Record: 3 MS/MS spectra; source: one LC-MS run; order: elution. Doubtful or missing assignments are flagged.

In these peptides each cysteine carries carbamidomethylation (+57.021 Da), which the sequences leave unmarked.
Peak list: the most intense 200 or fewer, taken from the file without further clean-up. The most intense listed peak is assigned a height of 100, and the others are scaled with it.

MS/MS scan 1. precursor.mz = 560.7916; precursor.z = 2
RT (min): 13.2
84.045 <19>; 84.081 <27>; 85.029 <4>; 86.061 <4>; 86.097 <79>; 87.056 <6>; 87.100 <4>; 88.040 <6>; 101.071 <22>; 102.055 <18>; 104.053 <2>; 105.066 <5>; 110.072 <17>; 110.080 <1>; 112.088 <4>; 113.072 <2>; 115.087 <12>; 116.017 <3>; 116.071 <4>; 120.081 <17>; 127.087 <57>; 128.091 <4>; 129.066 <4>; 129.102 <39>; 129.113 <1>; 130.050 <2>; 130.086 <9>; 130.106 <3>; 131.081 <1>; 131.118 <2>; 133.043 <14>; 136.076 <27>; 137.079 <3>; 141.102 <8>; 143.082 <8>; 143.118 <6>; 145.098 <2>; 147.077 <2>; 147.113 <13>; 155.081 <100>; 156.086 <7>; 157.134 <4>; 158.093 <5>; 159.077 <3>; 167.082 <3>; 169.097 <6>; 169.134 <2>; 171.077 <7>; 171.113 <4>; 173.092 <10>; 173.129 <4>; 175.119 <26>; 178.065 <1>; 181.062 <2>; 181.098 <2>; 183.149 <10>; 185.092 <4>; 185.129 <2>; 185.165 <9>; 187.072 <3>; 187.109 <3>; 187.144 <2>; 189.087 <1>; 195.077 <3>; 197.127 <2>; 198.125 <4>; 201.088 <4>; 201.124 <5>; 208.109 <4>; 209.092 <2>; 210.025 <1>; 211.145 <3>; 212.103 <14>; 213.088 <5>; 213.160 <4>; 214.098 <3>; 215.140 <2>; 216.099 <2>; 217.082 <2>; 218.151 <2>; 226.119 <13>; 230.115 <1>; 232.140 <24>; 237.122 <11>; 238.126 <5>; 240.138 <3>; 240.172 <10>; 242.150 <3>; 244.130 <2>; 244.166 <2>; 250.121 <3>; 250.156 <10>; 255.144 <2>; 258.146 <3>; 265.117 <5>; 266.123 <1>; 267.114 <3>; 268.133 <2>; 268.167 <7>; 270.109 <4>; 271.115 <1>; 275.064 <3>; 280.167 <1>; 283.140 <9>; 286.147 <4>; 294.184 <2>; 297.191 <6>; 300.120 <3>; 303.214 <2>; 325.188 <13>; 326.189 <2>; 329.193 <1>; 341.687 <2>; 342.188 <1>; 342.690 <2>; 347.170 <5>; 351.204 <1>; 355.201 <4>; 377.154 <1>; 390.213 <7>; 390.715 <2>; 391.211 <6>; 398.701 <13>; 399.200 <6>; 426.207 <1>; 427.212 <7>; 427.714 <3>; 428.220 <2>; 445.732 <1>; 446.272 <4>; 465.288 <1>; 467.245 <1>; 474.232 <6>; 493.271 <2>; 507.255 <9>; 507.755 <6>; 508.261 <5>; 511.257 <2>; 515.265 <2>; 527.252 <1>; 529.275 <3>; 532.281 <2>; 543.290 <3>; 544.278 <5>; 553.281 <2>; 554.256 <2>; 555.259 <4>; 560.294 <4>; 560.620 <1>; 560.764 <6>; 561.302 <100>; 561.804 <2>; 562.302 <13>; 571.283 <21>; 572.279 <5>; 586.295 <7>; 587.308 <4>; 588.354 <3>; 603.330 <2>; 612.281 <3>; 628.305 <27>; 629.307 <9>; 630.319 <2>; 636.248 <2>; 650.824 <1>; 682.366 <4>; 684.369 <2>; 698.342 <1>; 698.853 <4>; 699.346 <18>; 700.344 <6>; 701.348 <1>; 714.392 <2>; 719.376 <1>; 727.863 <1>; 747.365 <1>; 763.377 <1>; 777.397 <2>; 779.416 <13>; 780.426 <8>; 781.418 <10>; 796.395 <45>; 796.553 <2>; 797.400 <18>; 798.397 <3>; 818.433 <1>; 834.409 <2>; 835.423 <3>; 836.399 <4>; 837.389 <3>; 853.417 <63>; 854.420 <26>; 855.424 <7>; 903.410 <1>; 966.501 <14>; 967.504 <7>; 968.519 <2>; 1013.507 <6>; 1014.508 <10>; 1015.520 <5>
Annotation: 175.119 (y1 +R); 474.232 (y4 +P(+15.99)GE); 571.283 (y5 +P); 628.305 (y6 +G); 699.346 (y7 +A); 796.395 (y8 +P); 398.701 (y8++); 853.417 (y9 +G); 427.212 (y9++); 966.501 (y10 +I); 532.281 (y11++ +P); 155.081 (b2 +GP); 268.167 (b3 +I); 325.188 (b4 +G); 158.093 (y1-NH3); 554.256 (y5-NH3); 250.156 (b3-H2O); 127.087 (a2); 240.172 (a3); 297.191 (a4); 101.071 (internal AG-CO); 129.066 (internal AG); 141.102 (internal PA-CO); 143.082 (internal P(+15.99)G-CO); 143.118 (internal IG-CO); 159.077 (internal GE-CO); 169.097 (internal PA); 171.077 (internal P(+15.99)G); 171.113 (internal IG); 183.149 (internal PI-CO); 187.072 (internal GE); 211.145 (internal PI); 226.119 (internal GPA); 283.140 (internal GPAG); 300.120 (internal P(+15.99)GE); 84.045 (immonium E-H2O); 86.097 (immonium L/I); 102.055 (immonium E); 112.088 (immonium R-NH3); 129.113 (immonium R); 87.100 (immonium L/I M+1); 128.091 (a2 M+1); 156.086 (b2 M+1); 326.189 (b4 M+1); 399.200 (y8++ M+1); 427.714 (y9++ M+1); 629.307 (y6 M+1); 700.344 (y7 M+1); 701.348 (y7 M+2); 797.400 (y8 M+1); 798.397 (y8 M+2); 854.420 (y9 M+1); 855.424 (y9 M+2); 967.504 (y10 M+1)
Candidate: GPIGPAGPP(+15.99)GER, 70%; alternatively something unlisted, 30%

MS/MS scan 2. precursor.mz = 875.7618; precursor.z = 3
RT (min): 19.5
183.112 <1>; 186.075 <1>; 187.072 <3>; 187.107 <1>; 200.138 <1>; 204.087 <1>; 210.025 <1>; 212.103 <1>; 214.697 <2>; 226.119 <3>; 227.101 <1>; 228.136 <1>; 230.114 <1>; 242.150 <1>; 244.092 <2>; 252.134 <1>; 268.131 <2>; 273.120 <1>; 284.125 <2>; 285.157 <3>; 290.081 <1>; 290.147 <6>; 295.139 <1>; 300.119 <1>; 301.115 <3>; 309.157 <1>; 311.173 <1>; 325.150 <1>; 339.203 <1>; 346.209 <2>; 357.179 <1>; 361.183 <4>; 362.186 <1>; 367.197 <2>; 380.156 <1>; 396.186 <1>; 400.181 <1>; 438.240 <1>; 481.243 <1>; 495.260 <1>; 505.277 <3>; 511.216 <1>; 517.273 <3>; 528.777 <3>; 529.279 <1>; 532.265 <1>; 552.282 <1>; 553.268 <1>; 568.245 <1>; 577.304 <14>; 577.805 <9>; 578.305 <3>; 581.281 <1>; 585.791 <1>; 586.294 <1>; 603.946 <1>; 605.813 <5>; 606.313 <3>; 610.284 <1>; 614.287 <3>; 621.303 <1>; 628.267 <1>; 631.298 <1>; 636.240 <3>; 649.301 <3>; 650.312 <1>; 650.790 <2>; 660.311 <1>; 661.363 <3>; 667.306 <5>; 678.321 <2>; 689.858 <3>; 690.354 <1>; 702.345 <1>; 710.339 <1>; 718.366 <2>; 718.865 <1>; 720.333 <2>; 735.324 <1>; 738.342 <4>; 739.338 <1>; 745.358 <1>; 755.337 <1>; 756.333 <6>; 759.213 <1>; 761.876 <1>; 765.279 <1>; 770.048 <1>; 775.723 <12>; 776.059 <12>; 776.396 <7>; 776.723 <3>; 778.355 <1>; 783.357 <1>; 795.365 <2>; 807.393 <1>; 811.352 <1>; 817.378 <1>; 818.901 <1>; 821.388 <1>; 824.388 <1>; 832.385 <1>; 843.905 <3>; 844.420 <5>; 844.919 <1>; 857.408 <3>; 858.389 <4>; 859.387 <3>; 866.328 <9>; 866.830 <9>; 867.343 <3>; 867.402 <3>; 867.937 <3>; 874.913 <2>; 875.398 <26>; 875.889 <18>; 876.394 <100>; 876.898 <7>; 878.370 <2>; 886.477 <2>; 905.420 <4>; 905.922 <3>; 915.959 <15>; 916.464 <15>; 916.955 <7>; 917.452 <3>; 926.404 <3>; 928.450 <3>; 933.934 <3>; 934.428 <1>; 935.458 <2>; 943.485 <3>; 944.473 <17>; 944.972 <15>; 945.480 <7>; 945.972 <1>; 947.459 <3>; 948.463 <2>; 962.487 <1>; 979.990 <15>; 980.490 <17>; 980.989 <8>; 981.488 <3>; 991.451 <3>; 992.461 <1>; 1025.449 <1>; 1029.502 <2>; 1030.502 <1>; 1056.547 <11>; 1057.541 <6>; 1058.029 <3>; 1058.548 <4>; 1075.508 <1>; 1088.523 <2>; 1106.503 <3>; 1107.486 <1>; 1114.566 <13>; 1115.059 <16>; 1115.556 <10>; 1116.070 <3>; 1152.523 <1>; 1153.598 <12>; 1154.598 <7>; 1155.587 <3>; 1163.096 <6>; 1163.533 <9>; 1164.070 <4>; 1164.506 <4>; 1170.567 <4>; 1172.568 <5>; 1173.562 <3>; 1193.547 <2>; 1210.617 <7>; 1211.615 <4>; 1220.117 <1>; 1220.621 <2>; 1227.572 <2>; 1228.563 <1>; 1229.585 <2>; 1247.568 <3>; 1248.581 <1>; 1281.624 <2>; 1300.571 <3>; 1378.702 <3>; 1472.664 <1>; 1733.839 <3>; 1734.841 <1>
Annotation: none
Candidate: no peptide assigned

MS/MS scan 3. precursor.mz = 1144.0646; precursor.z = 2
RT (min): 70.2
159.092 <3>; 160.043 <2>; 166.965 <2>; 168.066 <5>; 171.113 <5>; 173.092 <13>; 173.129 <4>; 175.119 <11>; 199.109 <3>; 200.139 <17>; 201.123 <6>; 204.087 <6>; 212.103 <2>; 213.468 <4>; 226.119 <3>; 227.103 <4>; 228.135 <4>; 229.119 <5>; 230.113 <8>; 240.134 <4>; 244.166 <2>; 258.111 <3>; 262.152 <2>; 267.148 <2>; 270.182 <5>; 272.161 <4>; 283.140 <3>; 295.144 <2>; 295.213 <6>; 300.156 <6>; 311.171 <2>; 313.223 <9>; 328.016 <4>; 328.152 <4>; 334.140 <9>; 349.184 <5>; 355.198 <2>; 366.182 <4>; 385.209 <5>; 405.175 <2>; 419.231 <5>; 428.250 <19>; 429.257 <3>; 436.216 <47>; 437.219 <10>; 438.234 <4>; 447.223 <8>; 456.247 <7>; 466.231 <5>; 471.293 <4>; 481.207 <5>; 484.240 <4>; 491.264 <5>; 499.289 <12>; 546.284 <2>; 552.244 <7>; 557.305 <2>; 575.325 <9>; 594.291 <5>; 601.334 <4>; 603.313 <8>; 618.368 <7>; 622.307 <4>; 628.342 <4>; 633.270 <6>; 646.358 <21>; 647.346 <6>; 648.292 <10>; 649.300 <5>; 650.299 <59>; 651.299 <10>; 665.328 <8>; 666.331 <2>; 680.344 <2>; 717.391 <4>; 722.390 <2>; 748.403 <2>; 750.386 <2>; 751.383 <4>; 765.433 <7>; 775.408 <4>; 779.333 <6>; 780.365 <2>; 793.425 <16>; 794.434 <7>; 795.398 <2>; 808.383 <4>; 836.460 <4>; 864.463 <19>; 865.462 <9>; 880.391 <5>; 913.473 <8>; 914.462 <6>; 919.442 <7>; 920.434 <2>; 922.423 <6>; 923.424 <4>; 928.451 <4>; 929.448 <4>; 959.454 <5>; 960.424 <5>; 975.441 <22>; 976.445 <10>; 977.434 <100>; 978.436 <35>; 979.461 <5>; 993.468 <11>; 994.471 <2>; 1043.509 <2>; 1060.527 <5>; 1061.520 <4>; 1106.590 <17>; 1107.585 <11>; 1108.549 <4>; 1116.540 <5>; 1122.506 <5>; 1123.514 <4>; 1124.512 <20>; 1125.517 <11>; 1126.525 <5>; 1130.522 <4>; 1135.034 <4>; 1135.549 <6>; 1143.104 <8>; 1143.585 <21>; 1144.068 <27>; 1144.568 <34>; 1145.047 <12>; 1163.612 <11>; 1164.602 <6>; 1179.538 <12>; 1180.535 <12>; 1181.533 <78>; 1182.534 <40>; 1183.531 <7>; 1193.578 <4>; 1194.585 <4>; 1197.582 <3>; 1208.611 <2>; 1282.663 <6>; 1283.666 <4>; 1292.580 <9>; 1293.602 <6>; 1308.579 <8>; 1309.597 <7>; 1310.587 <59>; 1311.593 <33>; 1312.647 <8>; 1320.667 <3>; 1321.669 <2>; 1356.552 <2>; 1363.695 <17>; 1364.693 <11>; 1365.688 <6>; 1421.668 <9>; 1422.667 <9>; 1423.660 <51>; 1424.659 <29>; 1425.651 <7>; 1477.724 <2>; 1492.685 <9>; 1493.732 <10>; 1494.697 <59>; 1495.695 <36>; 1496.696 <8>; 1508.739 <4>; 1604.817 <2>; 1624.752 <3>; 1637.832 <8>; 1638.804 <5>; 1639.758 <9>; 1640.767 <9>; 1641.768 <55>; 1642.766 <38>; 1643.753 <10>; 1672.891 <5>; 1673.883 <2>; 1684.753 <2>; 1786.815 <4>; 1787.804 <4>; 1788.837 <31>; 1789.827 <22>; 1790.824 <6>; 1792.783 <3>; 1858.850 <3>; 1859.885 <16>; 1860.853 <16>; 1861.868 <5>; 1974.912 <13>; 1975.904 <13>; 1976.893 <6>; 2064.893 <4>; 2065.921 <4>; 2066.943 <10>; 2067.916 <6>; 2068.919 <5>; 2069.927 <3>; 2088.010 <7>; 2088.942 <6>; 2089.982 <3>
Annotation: 175.119 (y1 +R); 262.152 (y2 +S); 349.184 (y3 +S); 436.216 (y4 +S); 648.292 (y6 +PN(+0.98)); 975.441 (y9 +PTE); 1122.506 (y10 +F); 1179.538 (y11 +G); 1308.579 (y12 +E); 1421.668 (y13 +L); 1492.685 (y14 +A); 1639.758 (y15 +F); 1786.815 (y16 +F); 200.139 (b2 +AK); 313.223 (b3 +L); 428.250 (b4 +D); 499.289 (b5 +A); 646.358 (b6 +F); 793.425 (b7 +F); 864.463 (b8 +A); 1106.590 (b10 +LE); 1163.612 (b11 +G); 1637.832 (b15); 920.434 (y17-H2O++); 295.213 (b3-H2O); 628.342 (b6-H2O); 775.408 (b7-H2O); 471.293 (a5); 765.433 (a7); 300.156 (internal LDA); 328.152 (internal PTE); 334.140 (internal DAF); 366.182 (internal AFF); 437.219 (internal AFFA); 447.223 (internal LDAF); 481.207 (internal DAFF); 429.257 (b4 M+1); 649.300 (y6 M+1); 650.299 (y6 M+2); 651.299 (y6 M+3); 794.434 (b7 M+1); 865.462 (b8 M+1); 976.445 (y9 M+1); 1107.585 (b10 M+1); 1123.514 (y10 M+1); 1124.512 (y10 M+2); 1125.517 (y10 M+3); 1180.535 (y11 M+1); 1181.533 (y11 M+2); 1182.534 (y11 M+3); 1422.667 (y13 M+1); 1423.660 (y13 M+2); 1424.659 (y13 M+3); 1640.767 (y15 M+1); 1641.768 (y15 M+2); 1642.766 (y15 M+3); 1787.804 (y16 M+1)
Candidate: AKLDAFFALEGFPTEPN(+0.98)SSSR isolated at M+2, 90%
Monoisotopic mass: 2284.1012 Da
Bonds covered: 16 of 20
Protein: Extracellular superoxide dismutase [Cu-Zn] (SOD3, P08294)
Position in protein: 91-111
Organism: Homo sapiens
Stretches of unproven order: A1-K2, P13-E15, P16-N17

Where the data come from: Sample from Homo sapiens. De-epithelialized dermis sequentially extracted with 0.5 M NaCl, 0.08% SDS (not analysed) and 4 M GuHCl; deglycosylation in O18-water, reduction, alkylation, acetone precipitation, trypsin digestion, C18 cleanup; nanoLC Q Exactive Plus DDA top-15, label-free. Conditions of this sample: material: dermis (de-epithelialized skin); extract: 0.5 M sodium chloride (loosely bound ECM fraction). Digestion of the proteins employed trypsin.